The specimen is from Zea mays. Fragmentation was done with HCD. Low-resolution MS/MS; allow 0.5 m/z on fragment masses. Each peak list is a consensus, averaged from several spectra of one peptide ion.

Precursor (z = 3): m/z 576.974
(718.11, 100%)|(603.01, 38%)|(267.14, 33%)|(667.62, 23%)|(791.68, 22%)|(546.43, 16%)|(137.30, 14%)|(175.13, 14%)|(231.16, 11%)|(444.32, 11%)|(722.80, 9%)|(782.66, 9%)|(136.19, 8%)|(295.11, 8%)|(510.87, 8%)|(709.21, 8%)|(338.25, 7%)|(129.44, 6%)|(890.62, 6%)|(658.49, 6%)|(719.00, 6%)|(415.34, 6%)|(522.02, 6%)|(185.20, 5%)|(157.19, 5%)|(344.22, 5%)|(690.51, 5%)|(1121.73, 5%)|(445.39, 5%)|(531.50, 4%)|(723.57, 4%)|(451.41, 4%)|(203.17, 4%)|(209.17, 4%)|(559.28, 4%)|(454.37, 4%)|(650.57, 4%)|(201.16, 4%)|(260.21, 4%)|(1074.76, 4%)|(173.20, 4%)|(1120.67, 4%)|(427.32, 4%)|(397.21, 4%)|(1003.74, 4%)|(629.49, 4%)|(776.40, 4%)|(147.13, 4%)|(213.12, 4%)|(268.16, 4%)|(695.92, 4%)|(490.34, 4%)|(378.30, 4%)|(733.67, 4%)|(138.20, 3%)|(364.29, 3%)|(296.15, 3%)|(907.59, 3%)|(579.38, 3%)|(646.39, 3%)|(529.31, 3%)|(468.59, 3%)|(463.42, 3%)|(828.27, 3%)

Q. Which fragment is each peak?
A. y(1)+ +R 175.13, y(3)+ +IR 444.32, y(4)+ +D 559.28, y(5)+ +S 646.39, y(7)+ +NF 907.59, y(7)++ 454.37, y(8)++ +L 510.87, y(9)++ +A 546.43, y(10)++ +L 603.01, y(11)++ +E 667.62, y(12)++ +T 718.11, y(13)++ +F 791.68, b(2)+ +FF 295.11, y(3)-NH3+ 427.32, y(6)-NH3+ 776.40, y(13)-H2O++ 782.66, a(2)+ 267.14

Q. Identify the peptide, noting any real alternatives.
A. FFTELALNFSDIRR
Certainty: firm

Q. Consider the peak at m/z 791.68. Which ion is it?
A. m/z 791.68, ion y(13)++, the last 13 residues (FTELALNFSDIRR), charge 2+.

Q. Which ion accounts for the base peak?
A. That's y(12)++ at m/z 718.11, in other words the last 12 residues (TELALNFSDIRR), charge 2+.

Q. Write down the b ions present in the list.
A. b2.